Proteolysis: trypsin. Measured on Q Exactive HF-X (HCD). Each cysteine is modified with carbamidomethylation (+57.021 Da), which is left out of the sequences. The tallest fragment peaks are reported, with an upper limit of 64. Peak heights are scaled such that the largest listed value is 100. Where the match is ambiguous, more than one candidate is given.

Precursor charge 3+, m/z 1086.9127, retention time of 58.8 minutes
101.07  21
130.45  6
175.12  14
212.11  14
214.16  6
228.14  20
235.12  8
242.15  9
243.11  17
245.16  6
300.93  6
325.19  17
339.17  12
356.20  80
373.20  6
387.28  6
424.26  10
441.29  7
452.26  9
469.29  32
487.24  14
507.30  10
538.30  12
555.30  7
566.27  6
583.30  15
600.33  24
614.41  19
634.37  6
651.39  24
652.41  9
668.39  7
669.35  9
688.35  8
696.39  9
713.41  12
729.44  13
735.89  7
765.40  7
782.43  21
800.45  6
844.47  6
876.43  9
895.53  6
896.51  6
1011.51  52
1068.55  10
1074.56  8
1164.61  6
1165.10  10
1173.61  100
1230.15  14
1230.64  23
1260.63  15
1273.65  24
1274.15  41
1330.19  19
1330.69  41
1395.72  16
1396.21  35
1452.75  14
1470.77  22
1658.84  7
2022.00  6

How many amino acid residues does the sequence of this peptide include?
It contains 29 residues.

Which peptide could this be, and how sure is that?
* LNQLMLSIPNIPHESTPIGETEDDNIVIR: 99%

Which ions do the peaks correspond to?
101.07 = immonium Q | 175.12 = y1 | 212.11 = internal PN | 214.16 = internal QL-CO | 228.14 = b2 | 235.12 = internal PH | 242.15 = internal QL | 243.11 = internal NQ | 325.19 = internal IPN | 339.17 = b3-NH3 | 356.20 = b3 | 373.20 = internal QLM | 387.28 = y3 | 452.26 = b4-NH3 | 469.29 = b4 | 487.24 = internal NQLM | 583.30 = b5-NH3 | 600.33 = b5 | 614.41 = y5 | 688.35 = internal PNIPHE | 696.39 = b6-NH3 | 713.41 = b6 | 729.44 = y6 | 735.89 = y13 2+ | 782.43 = b7-H2O | 800.45 = b7 | 844.47 = y7 | 895.53 = b8-H2O | 1011.51 = y18 2+ | 1074.56 = y9 | 1165.10 = y21-NH3 2+ | 1173.61 = y21 2+ | 1230.15 = y22 2+ | 1230.64 = y22 2+ isotope | 1260.63 = y11 | 1273.65 = y23 2+ | 1274.15 = y23 2+ isotope | 1330.19 = y24 2+ | 1330.69 = y24 2+ isotope | 1395.72 = y25 2+ | 1396.21 = y25 2+ isotope | 1452.75 = y13-H2O | 1470.77 = y13 | 1658.84 = y15 | 2022.00 = y18

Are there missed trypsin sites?
No site was missed.

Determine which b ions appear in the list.
b2, b3, b4, b5, b6 and b7.

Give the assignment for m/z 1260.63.
The peak at m/z 1260.63 belongs to y11, i.e. the last 11 residues (GETEDDNIVIR), charge 1+.